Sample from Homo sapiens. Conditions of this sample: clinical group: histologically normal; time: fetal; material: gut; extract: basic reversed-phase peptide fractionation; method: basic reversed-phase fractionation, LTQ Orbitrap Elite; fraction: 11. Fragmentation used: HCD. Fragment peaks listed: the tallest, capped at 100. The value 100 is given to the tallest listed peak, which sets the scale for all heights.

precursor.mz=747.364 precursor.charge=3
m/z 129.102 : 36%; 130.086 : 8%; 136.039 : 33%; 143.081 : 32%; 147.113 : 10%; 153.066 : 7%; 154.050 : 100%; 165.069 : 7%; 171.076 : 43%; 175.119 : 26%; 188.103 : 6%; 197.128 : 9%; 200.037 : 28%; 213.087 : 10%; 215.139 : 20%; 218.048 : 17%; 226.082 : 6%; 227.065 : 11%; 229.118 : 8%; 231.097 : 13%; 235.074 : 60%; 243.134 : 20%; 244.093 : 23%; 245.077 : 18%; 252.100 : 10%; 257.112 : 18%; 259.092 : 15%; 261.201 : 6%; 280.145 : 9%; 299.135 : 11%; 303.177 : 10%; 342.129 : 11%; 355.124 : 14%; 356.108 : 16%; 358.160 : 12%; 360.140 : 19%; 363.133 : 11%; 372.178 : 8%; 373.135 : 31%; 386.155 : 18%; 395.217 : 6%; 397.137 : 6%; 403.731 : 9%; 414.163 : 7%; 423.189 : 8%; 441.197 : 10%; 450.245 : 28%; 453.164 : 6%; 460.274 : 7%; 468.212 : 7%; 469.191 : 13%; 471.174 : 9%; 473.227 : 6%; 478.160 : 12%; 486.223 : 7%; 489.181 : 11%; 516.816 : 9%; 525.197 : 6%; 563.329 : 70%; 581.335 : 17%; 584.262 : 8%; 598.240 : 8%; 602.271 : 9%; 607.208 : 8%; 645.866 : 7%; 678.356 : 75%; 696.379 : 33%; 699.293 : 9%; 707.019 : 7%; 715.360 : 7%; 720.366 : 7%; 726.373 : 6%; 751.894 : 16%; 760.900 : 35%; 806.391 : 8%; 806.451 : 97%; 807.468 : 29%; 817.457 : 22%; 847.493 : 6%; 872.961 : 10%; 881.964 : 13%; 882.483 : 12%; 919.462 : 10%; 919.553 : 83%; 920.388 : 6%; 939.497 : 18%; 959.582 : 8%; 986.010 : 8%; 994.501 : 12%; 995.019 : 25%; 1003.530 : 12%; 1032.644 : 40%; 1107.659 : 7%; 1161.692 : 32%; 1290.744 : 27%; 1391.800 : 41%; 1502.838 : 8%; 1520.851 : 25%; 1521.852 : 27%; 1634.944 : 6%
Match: SM(+15.99)QDEIETEEIIKDIFQR (0.99)
Modifications: oxidation on M2
Molecular formula: C95H154N24O36S
Monoisotopic mass: 2239.0678 Da
Explained intensity: 40%
Bonds covered: 15 of 17
Protein: 5-formyltetrahydrofolate cyclo-ligase (MTHFS, P49914)
Position in protein: 57-74
Species: Homo sapiens
Measured neutral mass: 2239.070 Da
Order not shown by the fragments: S1-M2, T8-E9
Assigned peaks: 806.451 y6, 678.356 y5, 563.329 y4, 235.074 b2, 171.076 b2-CH4SO, 760.900 y12 2+, 696.379 y11 2+, 373.135 QDE internal, 450.245 y3, 175.119 y1, 360.140 ETE internal, 581.335 y9 2+, 751.894 y12-H2O 2+, 355.124 QDE-H2O internal, 881.964 y14 2+, 994.501 y16-H2O 2+, 358.160 DEI internal, 478.160 b4, 342.129 ETE-H2O internal, 363.133 b3, 299.135 b3-CH4SO, 489.181 ETEE internal, 303.177 y2, 872.961 y14-H2O 2+, 403.731 y6 2+, 516.816 y8 2+, 372.178 EIE internal, 607.208 b5, 414.163 b4-CH4SO, 486.223 QDEI internal, 460.274 y7 2+, 473.227 EIET internal, 395.217 y6-NH3 2+